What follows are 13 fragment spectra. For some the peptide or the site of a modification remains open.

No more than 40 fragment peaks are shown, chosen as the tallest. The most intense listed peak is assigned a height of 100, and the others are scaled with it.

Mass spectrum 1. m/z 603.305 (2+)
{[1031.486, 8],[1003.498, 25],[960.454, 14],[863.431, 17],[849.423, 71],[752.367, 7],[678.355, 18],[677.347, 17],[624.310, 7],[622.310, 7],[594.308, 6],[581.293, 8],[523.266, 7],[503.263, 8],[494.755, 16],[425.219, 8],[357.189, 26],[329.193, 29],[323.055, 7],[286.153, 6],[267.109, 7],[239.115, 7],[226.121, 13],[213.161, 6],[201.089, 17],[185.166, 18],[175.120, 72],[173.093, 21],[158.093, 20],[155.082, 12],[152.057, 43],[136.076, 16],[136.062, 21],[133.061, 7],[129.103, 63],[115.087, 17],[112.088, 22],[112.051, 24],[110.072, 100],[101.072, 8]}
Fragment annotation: y1 = 175.12 | y5 = 523.27 | y6 = 624.31 | y7 = 752.37 | y8 = 849.42 | y8²⁺ = 425.22 | y9²⁺ = 503.26 | b2 = 201.09 | b3 = 357.19 | b9 = 960.45 | b10 = 1031.49 | y1-NH3 = 158.09 | y3-NH3 = 286.15 | y9-NH3²⁺ = 494.76 | a2 = 173.09 | a3 = 329.19 | a10 = 1003.50 | parent-H2O²⁺ = 594.31 | internal PQ = 226.12 | imm. Q = 101.07 | imm. R-NH3 = 112.09 | imm. Y = 136.08
Putative peptide: AERPQTGYGAR, high
Molecular formula: C50H80N18O17
Intensity explained: 51%
Protein match: Nuclear pore protein (NCU01702, Q7RVQ2)
Measured neutral mass: 1204.595 Da

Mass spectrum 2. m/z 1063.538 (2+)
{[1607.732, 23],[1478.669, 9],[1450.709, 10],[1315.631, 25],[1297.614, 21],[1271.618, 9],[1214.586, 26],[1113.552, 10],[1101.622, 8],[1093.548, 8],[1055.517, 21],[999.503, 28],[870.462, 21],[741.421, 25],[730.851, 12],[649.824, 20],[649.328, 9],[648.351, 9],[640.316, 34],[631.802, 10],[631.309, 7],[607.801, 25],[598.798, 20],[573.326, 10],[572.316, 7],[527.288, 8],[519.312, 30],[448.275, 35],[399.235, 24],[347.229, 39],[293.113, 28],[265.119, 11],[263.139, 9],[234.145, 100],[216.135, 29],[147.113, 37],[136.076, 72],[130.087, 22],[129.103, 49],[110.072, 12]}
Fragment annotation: y1 = 147.11 | y2 = 234.15 | y3 = 347.23 | y4 = 448.28 | y5 = 519.31 | y6 = 648.35 | b3 = 399.24 | b4 = 527.29 | b6 = 741.42 | b7 = 870.46 | b8 = 999.50 | b9 = 1113.55 | b10 = 1214.59 | b10²⁺ = 607.80 | b11 = 1315.63 | b13 = 1607.73 | y1-H2O = 129.10 | y1-NH3 = 130.09 | y2-H2O = 216.14 | b10-H2O²⁺ = 598.80 | b11-H2O = 1297.61 | b11-H2O²⁺ = 649.33 | b11-NH3²⁺ = 649.82 | b12-H2O²⁺ = 730.85 | internal TY = 265.12 | internal YE = 293.11 | imm. Y = 136.08
Putative peptide: RIEQLTEENTTYEATLSK, high
Molecular formula: C90H148N24O35
Intensity explained: 83%
Protein match: ELK domain-containing protein (NCU04826, Q7S6K9)
Measured neutral mass: 2125.061 Da

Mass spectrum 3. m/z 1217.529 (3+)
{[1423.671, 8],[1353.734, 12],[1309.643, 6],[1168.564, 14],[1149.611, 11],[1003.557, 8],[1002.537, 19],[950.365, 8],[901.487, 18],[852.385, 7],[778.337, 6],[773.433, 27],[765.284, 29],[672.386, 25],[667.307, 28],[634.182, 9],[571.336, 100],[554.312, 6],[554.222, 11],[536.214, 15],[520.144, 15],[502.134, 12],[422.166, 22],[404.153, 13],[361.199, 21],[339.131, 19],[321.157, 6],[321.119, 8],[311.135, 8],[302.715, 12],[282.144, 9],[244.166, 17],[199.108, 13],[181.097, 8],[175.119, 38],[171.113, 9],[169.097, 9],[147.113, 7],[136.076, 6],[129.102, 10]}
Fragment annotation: y1 = 175.12 | y2 = 361.20 | y4 = 571.34 | y5 = 672.39 | y6 = 773.43 | y7 = 901.49 | y8 = 1002.54 | y9 = 1149.61 | y10 = 1309.64 | y11 = 1423.67 | b7 = 765.28 | b9 = 950.37 | y4-NH3 = 554.31 | b4-H3PO4 = 339.13 | b5-H2O = 520.14 | b6-H3PO4 = 554.22 | b6-H2O = 634.18 | b7-H3PO4 = 667.31 | b9-H3PO4 = 852.39 | internal TP-CO = 171.11 | internal TP-H2O = 181.10 | internal TP = 199.11
Putative peptide: (pyro)-QGS(ph)TTNLQGAAGNSTDTPTTC(cam)TNC(cam)FTQTTPLWR, medium / (pyro)-QGST(ph)TNLQGAAGNSTDTPTTC(cam)TNC(cam)FTQTTPLWR, very low
The fragments leave the site open.
Protein match: Nitrogen catabolic enzyme regulatory protein (nit-2, P19212)
Measured neutral mass: 3649.565 Da

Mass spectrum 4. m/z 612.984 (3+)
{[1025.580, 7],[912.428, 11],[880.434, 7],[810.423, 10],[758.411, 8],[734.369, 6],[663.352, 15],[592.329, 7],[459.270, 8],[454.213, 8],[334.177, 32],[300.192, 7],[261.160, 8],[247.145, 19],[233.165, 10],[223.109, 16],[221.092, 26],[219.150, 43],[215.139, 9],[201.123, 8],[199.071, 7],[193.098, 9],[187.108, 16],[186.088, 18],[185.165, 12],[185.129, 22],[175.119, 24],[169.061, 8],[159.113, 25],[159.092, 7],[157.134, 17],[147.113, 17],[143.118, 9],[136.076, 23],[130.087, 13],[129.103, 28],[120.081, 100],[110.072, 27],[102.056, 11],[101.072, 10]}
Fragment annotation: y1 = 175.12 | y4 = 459.27 | y7 = 758.41 | y10 = 1025.58 | b2 = 186.09 | b2-NH3 = 169.06 | imm. Q = 101.07 | imm. E = 102.06 | imm. H = 110.07 | imm. F = 120.08
Putative peptide: ANFVGEHGPGIDAIVGQR, fairly high
Molecular formula: C80H125N25O25
Intensity explained: 33%
Protein match: Dyp-type peroxidase (NCU09210, Q7S3A4)
Measured neutral mass: 1835.930 Da

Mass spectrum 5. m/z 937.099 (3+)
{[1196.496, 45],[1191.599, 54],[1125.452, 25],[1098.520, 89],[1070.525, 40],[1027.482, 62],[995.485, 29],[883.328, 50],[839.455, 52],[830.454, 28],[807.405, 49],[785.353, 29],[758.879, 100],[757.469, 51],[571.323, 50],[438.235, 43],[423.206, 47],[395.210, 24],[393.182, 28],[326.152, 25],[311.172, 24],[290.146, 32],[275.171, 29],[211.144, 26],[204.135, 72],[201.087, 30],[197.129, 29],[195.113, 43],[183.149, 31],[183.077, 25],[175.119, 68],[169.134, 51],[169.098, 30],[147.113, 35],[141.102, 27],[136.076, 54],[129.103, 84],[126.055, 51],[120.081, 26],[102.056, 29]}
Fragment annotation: y1 = 147.11 | y2 = 204.14 | y3 = 275.17 | y4 = 438.24 | y10 = 995.49 | y12 = 1191.60 | y15²⁺ = 758.88 | y16²⁺ = 807.41 | b8 = 883.33 | b10 = 1125.45 | b11 = 1196.50 | y1-H2O = 129.10 | b8-H3PO4 = 785.35 | b8-H3PO4²⁺ = 393.18 | b10-H3PO4 = 1027.48 | b11-H3PO4 = 1098.52 | internal AP-CO = 141.10 | internal AP = 169.10 | internal PV-CO = 169.13 | internal EA-H2O = 183.08 | internal PP = 195.11 | internal PV = 197.13 | internal EA = 201.09 | internal PVN = 311.17 | internal PPM = 326.15 | internal PPPM = 423.21 | imm. E = 102.06 | imm. Y = 136.08
Putative peptide: SRSES(ph)QGAIEAPPPMPVNGSLADYAGK, very low / SRS(ph)ESQGAIEAPPPMPVNGSLADYAGK, very low / S(ph)RSESQGAIEAPPPMPVNGSLADYAGK, very low
The fragments leave the site open.
Protein match: Filamentation protein (NCU16652, U9W303)
Measured neutral mass: 2808.275 Da

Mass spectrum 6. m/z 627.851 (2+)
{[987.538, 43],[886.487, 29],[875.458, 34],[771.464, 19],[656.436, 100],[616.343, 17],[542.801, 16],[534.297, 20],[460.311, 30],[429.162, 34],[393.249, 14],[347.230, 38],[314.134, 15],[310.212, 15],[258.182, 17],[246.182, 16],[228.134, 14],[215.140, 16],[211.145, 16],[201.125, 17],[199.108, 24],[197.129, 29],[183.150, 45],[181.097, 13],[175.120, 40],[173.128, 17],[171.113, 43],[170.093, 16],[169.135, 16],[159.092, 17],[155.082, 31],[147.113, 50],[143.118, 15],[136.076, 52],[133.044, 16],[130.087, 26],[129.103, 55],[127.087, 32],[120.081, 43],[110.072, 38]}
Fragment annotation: y1 = 147.11 | y2 = 246.18 | y3 = 347.23 | y4 = 460.31 | y6 = 656.44 | y7 = 771.46 | y8 = 886.49 | y9 = 987.54 | y10²⁺ = 542.80 | b2 = 171.11 | y1-H2O = 129.10 | y1-NH3 = 130.09 | a2 = 143.12 | internal PVL = 310.21 | internal PTD = 314.13 | internal PTDD = 429.16
Putative peptide: LGPTDDPVLTVK, high
Molecular formula: C56H95N13O19
Intensity explained: 48%
Protein match: Chaperone dnaK (NCU09485, Q7SBZ8)
Measured neutral mass: 1253.687 Da

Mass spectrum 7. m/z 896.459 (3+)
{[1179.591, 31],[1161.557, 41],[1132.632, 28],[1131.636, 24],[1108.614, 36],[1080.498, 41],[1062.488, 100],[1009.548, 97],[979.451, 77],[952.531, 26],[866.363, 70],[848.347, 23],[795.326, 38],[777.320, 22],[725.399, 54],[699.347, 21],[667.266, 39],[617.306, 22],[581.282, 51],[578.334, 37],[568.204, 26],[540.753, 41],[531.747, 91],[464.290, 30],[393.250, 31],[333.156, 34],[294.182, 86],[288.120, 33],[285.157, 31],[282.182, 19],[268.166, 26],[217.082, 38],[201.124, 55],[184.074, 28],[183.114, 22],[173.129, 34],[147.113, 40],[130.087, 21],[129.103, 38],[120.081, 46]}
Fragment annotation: y1 = 147.11 | y2 = 294.18 | y3 = 393.25 | y4 = 464.29 | y5 = 578.33 | y6 = 725.40 | y8 = 952.53 | y9 = 1009.55 | y10 = 1108.61 | b5 = 568.20 | b6 = 667.27 | b7 = 795.33 | b8 = 866.36 | b9 = 979.45 | b10 = 1080.50 | b10²⁺ = 540.75 | y1-H2O = 129.10 | y1-NH3 = 130.09 | b7-H2O = 777.32 | b8-H2O = 848.35 | b10-H2O = 1062.49 | b10-H2O²⁺ = 531.75 | b11-H2O = 1161.56 | b11-H2O²⁺ = 581.28 | a2 = 217.08 | a3 = 288.12 | internal TV-CO = 173.13 | internal TV-H2O = 183.11 | internal TV = 201.12 | internal GNL = 285.16 | internal FNA = 333.16 | imm. F = 120.08
Putative peptide: EDADHVQAITVLSEAVGNLFNAVFK, high
Molecular formula: C120H187N31O39
Intensity explained: 88%
Protein match: COP9 signalosome complex subunit 2 (csn-2, Q7SI58)
Measured neutral mass: 2686.355 Da

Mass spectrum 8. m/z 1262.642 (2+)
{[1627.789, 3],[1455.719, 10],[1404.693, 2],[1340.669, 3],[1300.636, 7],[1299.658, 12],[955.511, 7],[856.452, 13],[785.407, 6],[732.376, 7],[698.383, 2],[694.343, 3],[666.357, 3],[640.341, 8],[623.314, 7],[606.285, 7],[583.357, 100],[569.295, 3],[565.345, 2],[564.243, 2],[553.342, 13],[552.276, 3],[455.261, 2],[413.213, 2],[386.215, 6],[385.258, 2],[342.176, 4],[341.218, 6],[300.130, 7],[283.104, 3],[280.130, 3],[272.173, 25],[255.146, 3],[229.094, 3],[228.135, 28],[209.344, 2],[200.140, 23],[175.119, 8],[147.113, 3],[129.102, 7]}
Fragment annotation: y1 = 175.12 | y2 = 272.17 | y3 = 385.26 | y5 = 583.36 | y6 = 698.38 | y7 = 785.41 | y8 = 856.45 | y9 = 955.51 | y12 = 1299.66 | y14 = 1455.72 | b2 = 228.14 | b3 = 341.22 | b4 = 455.26 | b5 = 569.30 | b6 = 640.34 | y2-NH3 = 255.15 | y5-H2O = 565.35 | b5-NH3 = 552.28 | b6-NH3 = 623.31 | b7-NH3 = 694.34 | a2 = 200.14 | internal NN = 229.09 | internal NNA = 300.13 | internal LNN = 342.18 | internal LNNA = 413.21
Putative peptide: NILNNAAGETAGVTQDVASDPTLPR, high
Molecular formula: C105H174N32O40
Intensity explained: 81%
Protein match: DNA-directed RNA polymerase subunit (NCU08553, Q7SBJ7)
Measured neutral mass: 2523.269 Da

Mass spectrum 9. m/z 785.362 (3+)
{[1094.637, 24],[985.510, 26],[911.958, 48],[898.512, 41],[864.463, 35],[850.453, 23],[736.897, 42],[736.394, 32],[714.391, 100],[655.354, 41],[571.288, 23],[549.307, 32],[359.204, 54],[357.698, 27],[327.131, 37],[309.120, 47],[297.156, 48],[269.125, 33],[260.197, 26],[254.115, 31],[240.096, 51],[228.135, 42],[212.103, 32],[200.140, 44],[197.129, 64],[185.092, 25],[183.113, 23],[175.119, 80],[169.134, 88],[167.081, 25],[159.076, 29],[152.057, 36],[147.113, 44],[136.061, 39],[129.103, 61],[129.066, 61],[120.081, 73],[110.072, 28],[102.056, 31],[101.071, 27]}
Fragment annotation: y1 = 175.12 | y3 = 359.20 | y5 = 571.29 | y18-H3PO4²⁺ = 911.96 | b3-H2O = 269.13 | a1 = 101.07 | imm. F = 120.08
Putative peptide: QGTFPGNLSRTPSSTAT(ph)PDSPR, low / QGTFPGNLSRTPSST(ph)ATPDSPR, very low
The fragments leave the site open.
Measured neutral mass: 2353.064 Da

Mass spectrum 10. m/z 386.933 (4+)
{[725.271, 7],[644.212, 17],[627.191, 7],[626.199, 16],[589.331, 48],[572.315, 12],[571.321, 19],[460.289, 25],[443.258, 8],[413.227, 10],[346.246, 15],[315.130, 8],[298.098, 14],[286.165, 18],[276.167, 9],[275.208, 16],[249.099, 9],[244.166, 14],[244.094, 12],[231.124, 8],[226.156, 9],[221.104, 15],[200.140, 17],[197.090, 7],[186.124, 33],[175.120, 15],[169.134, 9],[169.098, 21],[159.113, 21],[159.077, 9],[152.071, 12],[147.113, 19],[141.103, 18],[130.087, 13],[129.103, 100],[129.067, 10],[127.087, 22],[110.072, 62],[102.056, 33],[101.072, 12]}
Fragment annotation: y1 = 147.11 | y2 = 275.21 | y3 = 346.25 | y4 = 460.29 | y5 = 589.33 | y1-H2O = 129.10 | y1-NH3 = 130.09 | y4-NH3 = 443.26 | y5-H2O = 571.32 | y5-H2O²⁺ = 286.17 | b2-NH3 = 197.09 | a2 = 186.12 | internal ENA = 315.13 | imm. E = 102.06 | imm. H = 110.07
Putative peptide: NVC(cam)HGSDSVENAKK, fairly high
Molecular formula: C61H101N21O24S
Intensity explained: 56%
Protein match: Nucleoside diphosphate kinase (ndk-1, Q9UUY8)
Measured neutral mass: 1543.703 Da

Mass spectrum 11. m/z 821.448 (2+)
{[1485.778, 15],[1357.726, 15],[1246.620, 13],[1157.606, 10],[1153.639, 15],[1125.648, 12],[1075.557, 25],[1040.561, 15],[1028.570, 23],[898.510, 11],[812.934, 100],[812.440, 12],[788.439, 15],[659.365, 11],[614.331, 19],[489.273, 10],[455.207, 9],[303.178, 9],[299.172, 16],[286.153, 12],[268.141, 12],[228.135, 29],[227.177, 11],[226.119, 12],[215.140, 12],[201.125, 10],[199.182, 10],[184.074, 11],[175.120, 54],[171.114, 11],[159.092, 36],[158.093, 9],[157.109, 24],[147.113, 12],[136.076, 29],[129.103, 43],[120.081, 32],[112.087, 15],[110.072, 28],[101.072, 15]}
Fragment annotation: y1 = 175.12 | y2 = 303.18 | y5 = 659.37 | y9 = 1028.57 | y10 = 1157.61 | y12 = 1357.73 | y13 = 1485.78 | b5 = 614.33 | b10 = 1040.56 | b11 = 1153.64 | y1-H2O = 157.11 | y1-NH3 = 158.09 | y2-NH3 = 286.15 | b2-NH3 = 268.14 | a11 = 1125.65 | parent-H2O²⁺ = 812.44 | parent-NH3²⁺ = 812.93 | internal GL = 171.11 | internal SL = 201.13 | internal GLQ = 299.17 | imm. Q = 101.07 | imm. R-NH3 = 112.09 | imm. W = 159.09
Putative peptide: RQSLEAGLQGLWQR, high
Molecular formula: C71H116N24O21
Intensity explained: 60%
Protein match: Small ribosomal subunit protein mS26 (pet123, Q7SHR9)
Measured neutral mass: 1640.881 Da

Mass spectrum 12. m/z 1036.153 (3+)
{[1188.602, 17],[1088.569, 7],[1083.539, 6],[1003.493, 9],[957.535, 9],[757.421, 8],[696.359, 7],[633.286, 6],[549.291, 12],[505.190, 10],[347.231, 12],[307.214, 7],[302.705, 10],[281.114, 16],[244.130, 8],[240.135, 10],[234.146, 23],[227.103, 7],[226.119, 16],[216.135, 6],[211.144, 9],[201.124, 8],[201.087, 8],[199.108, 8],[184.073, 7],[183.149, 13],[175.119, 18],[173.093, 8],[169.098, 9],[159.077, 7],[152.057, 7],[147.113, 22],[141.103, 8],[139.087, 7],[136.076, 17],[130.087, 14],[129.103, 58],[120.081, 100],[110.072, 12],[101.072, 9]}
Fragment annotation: y1 = 147.11 | y2 = 234.15 | y3 = 347.23 | y5 = 549.29 | y6 = 696.36 | b2 = 159.08 | b6 = 505.19 | b7 = 633.29 | y1-H2O = 129.10 | y1-NH3 = 130.09 | y2-H2O = 216.14 | y19-H3PO4²⁺ = 1083.54 | y21-H3PO4²⁺ = 1188.60 | parent-H3PO4³⁺ = 1003.49 | internal PL-CO = 183.15 | internal SL = 201.12 | internal PL = 211.14 | internal DK = 244.13 | imm. Q = 101.07 | imm. F = 120.08 | imm. Y = 136.08
Putative peptide: TGSGSDKPLPLRPMSLYS(ph)EDQAFSDLSK, low / TGSGSDKPLPLRPMS(ph)LYSEDQAFSDLSK, very low
The fragments leave the site open.
Protein match: C2 domain-containing protein (ham-10, Q7RUV0)
Measured neutral mass: 3105.437 Da

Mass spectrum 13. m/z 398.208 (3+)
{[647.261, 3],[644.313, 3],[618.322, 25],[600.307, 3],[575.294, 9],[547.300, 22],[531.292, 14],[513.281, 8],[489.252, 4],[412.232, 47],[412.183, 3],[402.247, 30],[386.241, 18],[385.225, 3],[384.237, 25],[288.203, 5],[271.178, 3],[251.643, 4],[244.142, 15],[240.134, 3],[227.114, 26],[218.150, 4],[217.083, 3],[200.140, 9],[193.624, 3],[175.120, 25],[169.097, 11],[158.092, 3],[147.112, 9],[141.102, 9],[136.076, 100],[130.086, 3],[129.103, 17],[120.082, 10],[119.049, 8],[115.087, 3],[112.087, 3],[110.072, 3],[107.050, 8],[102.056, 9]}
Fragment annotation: y1 = 175.12 | y2 = 288.20 | y3 = 402.25 | y4 = 531.29 | y5 = 618.32 | b2 = 244.14 | b4 = 412.23 | b5 = 575.29 | y1-NH3 = 158.09 | y2-NH3 = 271.18 | y3-H2O = 384.24 | y3-NH3 = 385.23 | y4-H2O = 513.28 | y5-H2O = 600.31 | b2-NH3 = 227.11 | b6-H2O = 644.31 | a5 = 547.30 | internal PA-CO = 141.10 | internal PA = 169.10 | internal SE = 217.08 | imm. E = 102.06 | imm. R-NH3 = 112.09 | imm. Y = 136.08
Putative peptide: SRPAYSENIR, high
Molecular formula: C50H81N17O17
Intensity explained: 78%
Protein match: Pentafunctional AROM polypeptide (aro-1, Q8X071)
Measured neutral mass: 1191.602 Da

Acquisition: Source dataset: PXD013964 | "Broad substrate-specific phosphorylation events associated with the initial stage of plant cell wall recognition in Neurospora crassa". Organism(s): Neurospora crassa. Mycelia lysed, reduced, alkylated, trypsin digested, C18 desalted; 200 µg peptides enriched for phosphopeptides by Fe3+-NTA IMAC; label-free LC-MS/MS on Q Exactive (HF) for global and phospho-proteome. Proteolysis was carried out with trypsin.